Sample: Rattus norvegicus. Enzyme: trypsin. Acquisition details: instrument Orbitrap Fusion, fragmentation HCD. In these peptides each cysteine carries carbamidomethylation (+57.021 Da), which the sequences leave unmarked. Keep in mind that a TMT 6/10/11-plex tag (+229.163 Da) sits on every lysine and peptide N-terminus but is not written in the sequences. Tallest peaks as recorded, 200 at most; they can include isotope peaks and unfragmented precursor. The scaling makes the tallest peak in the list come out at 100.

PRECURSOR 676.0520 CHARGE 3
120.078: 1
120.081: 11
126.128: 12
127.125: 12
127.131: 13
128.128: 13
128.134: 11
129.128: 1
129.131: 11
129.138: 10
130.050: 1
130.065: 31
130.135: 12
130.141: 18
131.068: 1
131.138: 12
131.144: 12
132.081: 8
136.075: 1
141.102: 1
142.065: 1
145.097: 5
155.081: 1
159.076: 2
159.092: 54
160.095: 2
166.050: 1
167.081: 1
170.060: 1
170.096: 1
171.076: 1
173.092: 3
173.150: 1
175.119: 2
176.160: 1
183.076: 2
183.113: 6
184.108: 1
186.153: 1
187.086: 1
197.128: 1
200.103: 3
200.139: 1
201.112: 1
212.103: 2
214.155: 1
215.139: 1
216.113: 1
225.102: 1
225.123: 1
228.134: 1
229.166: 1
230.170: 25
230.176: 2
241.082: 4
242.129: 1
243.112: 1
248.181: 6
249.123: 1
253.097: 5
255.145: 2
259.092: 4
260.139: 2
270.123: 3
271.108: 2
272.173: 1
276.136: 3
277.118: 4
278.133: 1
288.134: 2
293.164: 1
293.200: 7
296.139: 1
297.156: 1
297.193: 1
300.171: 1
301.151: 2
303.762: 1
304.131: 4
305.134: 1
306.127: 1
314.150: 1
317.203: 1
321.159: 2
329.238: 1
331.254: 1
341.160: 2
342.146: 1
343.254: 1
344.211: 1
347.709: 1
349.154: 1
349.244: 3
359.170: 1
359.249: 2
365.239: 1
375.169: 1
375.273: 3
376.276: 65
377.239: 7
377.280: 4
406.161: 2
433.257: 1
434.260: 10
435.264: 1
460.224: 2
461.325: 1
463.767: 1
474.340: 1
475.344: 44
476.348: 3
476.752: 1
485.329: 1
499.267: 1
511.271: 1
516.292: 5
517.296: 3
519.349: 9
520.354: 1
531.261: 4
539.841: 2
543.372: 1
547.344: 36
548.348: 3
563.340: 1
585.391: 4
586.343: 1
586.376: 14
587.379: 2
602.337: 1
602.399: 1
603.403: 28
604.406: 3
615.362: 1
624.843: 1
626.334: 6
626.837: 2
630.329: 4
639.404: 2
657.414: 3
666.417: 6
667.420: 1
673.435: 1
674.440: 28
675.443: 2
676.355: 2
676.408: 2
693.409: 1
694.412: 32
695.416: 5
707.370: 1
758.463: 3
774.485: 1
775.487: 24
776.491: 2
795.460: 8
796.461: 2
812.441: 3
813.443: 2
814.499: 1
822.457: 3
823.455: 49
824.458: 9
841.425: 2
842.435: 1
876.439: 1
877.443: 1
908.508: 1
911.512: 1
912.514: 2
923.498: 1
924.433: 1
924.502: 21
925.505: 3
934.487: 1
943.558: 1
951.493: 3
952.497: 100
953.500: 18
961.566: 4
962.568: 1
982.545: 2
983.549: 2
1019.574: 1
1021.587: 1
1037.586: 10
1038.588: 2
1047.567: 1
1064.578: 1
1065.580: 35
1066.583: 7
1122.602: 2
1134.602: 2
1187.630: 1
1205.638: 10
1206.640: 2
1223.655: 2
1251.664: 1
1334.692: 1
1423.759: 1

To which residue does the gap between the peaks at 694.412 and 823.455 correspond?
That is a gap of 129.043, so it matches glutamate (E) (residue mass 129.043).

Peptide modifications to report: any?
None to report.

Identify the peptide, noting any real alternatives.
#1 FGLFEELWTAQVK, very strong

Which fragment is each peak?
120.081 imm F | 126.128 reporter ion | 127.125 reporter ion | 127.131 reporter ion | 128.128 reporter ion | 128.134 reporter ion | 129.128 reporter ion | 129.131 reporter ion | 129.138 reporter ion | 130.135 reporter ion | 130.141 reporter ion | 131.138 reporter ion | 131.144 reporter ion | 145.097 int TA-CO | 155.081 int TA-H2O | 159.092 imm W | 160.095 imm W+i | 173.092 int TA | 200.103 int AQ | 200.139 int QV-CO | 228.134 int QV | 230.170 whole tag | 241.082 int EE-H2O | 249.123 int FE-CO | 259.092 int EE | 260.139 int WT-CO | 270.123 int WT-H2O | 277.118 int FE | 288.134 int WT | 300.171 int LW | 301.151 int TAQ | 341.160 int WTA-H2O | 349.244 a(1) | 359.170 int WTA | 359.249 y(1)-NH3 | 376.276 y(1) | 377.239 b(1) | 377.280 y(1)+i | 406.161 int FEE | 434.260 b(2) | 435.264 b(2)+i | 475.344 y(2) | 476.348 y(2)+i | 519.349 a(3) | 520.354 a(3)+i | 547.344 b(3) | 548.348 b(3)+i | 585.391 y(3)-H2O | 586.376 y(3)-NH3 | 587.379 y(3)-NH3+i | 603.403 y(3) | 604.406 y(3)+i | 657.414 y(4)-NH3 | 666.417 a(4) | 667.420 a(4)+i | 674.440 y(4) | 675.443 y(4)+i | 694.412 b(4) | 695.416 b(4)+i | 758.463 y(5)-NH3 | 775.487 y(5) | 776.491 y(5)+i | 795.460 a(5) | 796.461 a(5)+i | 823.455 b(5) | 824.458 b(5)+i | 924.502 a(6) | 925.505 a(6)+i | 934.487 b(6)-H2O | 943.558 y(6)-H2O | 952.497 b(6) | 953.500 b(6)+i | 961.566 y(6) | 962.568 y(6)+i | 1037.586 a(7) | 1038.588 a(7)+i | 1047.567 b(7)-H2O | 1065.580 b(7) | 1066.583 b(7)+i | 1251.664 b(8) | 1334.692 b(9)-H2O | 1423.759 b(10)

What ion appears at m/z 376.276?
What appears at m/z 376.276 is y(1), namely the last residue (K), charge 1+.

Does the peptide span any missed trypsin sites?
No site was missed.

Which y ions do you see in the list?
y1, y2, y3, y4, y5 and y6.

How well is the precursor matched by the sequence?
We calculate m/z 676.0520, so the error is 0.0 ppm.